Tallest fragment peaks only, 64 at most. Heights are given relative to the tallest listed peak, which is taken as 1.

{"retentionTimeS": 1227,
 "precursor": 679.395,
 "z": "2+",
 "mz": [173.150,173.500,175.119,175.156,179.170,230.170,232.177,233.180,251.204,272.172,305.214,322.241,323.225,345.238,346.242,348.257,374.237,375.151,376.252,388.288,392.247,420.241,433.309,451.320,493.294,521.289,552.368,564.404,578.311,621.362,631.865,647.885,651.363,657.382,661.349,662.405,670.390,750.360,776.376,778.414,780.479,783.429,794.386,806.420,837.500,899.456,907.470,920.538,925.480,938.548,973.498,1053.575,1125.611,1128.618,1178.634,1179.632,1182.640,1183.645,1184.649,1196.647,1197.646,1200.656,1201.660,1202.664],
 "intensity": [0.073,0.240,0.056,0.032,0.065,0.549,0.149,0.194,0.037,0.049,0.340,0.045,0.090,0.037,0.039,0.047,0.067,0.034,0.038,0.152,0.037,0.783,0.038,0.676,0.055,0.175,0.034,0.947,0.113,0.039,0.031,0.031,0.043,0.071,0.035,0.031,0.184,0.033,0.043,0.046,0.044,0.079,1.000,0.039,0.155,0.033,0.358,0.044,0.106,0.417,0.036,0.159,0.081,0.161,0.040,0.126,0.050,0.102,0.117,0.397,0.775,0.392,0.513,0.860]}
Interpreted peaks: 794.386 b5, 564.404 y2, 420.241 b1, 451.320 y1, 938.548 y6, 907.470 b6, 305.214 intact tag, 670.390 prec-H2O++, 521.289 b2, 837.500 y5, 578.311 b3, 493.294 a2, 780.479 y4, 920.538 y6-H2O, 776.376 b5-H2O, 433.309 y1-H2O, 392.247 a1, 661.349 b4-H2O, 375.151 TGTD internal, 662.405 y3-NH3
Interpretation: [TMTpro]-DTGTDLK[TMTpro] (95%)
Modified residues: a TMTpro tag on the N-terminus and a TMTpro tag on K7; Calculated mass: 1356.7746 Da; Intensity explained: 46%; Bond coverage: 5 of 6; Taxon: Rattus norvegicus

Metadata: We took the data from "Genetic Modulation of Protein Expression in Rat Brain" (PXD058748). Sample from Rattus norvegicus. Whole brain lysed in urea, Lys-C and trypsin digestion, 11-plex or 16-plex TMT labelling, offline basic reversed-phase fractionation, acidic LC-MS/MS on Orbitrap Fusion. Recorded for this sample: material: whole brain. The protease used was trypsin. Acquired on Orbitrap Fusion with HCD.